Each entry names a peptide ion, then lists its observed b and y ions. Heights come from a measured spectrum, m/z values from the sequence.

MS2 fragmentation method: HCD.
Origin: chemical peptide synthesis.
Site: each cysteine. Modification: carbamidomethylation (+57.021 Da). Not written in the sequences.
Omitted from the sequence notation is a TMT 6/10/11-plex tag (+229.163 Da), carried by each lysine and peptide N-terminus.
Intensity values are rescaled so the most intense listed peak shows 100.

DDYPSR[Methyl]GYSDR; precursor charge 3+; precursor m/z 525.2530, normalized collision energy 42
175.119, int 82 [y(1)]
290.146, int 3 [y(2)]
345.197, int 18 [b(1)]
377.178, int 8 [y(3)]
384.193, int 1 [y(6)(2+)]
460.224, int 100 [b(2)]
476.236, int 5 [y(8)(2+)]
489.248, int 2 [b(6)(2+)]
517.759, int 2 [b(7)(2+)]
540.241, int 7 [y(4)]
557.767, int 32 [y(9)(2+)]
597.263, int 33 [y(5)]
615.281, int 8 [y(10)(2+)]
623.287, int 35 [b(3)]
642.807, int 3 [b(9)(2+)]
700.320, int 11 [b(10)(2+)]
720.340, int 4 [b(4)]
807.372, int 5 [b(5)]

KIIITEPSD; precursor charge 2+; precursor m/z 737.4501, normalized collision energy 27
221.077, int 7 [y(2)]
318.130, int 65 [y(3)]
447.172, int 3 [y(4)]
463.844, int 20 [b(4)(2+)]
514.368, int 16 [b(5)(2+)]
548.220, int 1 [y(5)]
578.889, int 100 [b(6)(2+)]
587.428, int 4 [b(1)]
627.415, int 14 [b(7)(2+)]
661.304, int 1 [y(6)]
670.931, int 15 [b(8)(2+)]
700.512, int 4 [b(2)]
813.596, int 6 [b(3)]
926.680, int 8 [b(4)]
1027.728, int 6 [b(5)]
1156.771, int 22 [b(6)]

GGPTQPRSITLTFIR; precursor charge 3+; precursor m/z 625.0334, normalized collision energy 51
175.119, int 100 [y(1)]
287.192, int 19 [b(1)]
288.203, int 9 [y(2)]
344.213, int 97 [b(2)]
435.271, int 7 [y(3)]
441.266, int 7 [b(3)]
462.267, int 9 [b(7)(2+)]
505.783, int 7 [b(8)(2+)]
536.319, int 6 [y(4)]
542.314, int 21 [b(4)]
562.325, int 3 [b(9)(2+)]
612.849, int 8 [b(10)(2+)]
649.403, int 5 [y(5)]
669.391, int 4 [b(11)(2+)]
670.372, int 29 [b(5)]
750.451, int 7 [y(6)]
863.535, int 3 [y(7)]
950.567, int 6 [y(8)]

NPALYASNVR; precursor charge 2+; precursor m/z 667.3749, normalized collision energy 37
175.119, int 36 [y(1)]
274.187, int 7 [y(2)]
344.213, int 100 [b(1)]
355.185, int 1 [y(6)(2+)]
388.230, int 3 [y(3)]
441.266, int 7 [b(2)]
475.262, int 5 [y(4)]
495.772, int 1 [y(9)(2+)]
512.303, int 27 [b(3)]
546.299, int 10 [y(5)]
625.387, int 49 [b(4)]
709.363, int 16 [y(6)]
788.450, int 22 [b(5)]
822.447, int 15 [y(7)]
859.488, int 12 [b(6)]
893.484, int 10 [y(8)]
946.520, int 8 [b(7)]
990.537, int 90 [y(9)]
1060.562, int 9 [b(8)]

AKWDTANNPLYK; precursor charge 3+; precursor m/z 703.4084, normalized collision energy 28
375.242, int 12 [y(4)(2+)]
376.276, int 18 [y(1)]
480.289, int 56 [b(4)(2+)]
530.813, int 9 [b(5)(2+)]
539.339, int 29 [y(2)]
566.332, int 15 [b(6)(2+)]
623.353, int 32 [b(7)(2+)]
652.423, int 12 [y(3)]
680.375, int 100 [b(8)(2+)]
728.901, int 9 [b(9)(2+)]
749.476, int 47 [y(4)]
785.443, int 15 [b(10)(2+)]
863.519, int 6 [y(5)]
866.975, int 3 [b(11)(2+)]
977.562, int 15 [y(6)]
1149.646, int 9 [y(8)]
1359.742, int 3 [b(8)]